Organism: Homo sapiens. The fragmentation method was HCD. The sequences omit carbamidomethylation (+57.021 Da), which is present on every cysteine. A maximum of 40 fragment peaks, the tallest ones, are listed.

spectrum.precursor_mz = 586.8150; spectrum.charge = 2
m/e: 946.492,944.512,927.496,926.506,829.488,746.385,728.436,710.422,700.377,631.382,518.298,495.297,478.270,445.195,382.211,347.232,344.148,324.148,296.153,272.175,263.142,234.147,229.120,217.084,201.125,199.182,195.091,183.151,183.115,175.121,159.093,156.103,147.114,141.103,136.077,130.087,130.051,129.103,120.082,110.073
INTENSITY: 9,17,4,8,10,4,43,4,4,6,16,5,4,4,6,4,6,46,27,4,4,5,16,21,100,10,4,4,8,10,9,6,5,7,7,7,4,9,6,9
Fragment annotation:
  201.125 a2+
  728.436 y7+
  217.084 internal DT
  944.512 y9+
  229.120 b2+
  518.298 y5+
  829.488 y8+
  129.103 y1-H2O+
  926.506 y9-H2O+
  130.087 y1-NH3+
  382.211 internal PLGN
  344.148 b3+
  631.382 y6+
  495.297 internal PLGNL
  147.114 y1+
  234.147 y2+
  710.422 y7-H2O+
  445.195 b4+
  347.232 y3+
First choice: DIDTPLGNLSK
Probability correct: 0.99
PTMs: none
Formula: C50H85N13O19
Calculated mass: 1171.6085 Da
Explained intensity: 61%
Backbone bonds with an ion: 8 of 10
From protein: DNA replication ATP-dependent helicase/nuclease DNA2 (DNA2, P51530)
Protein positions: 570-580
Neutral mass: 1171.615 Da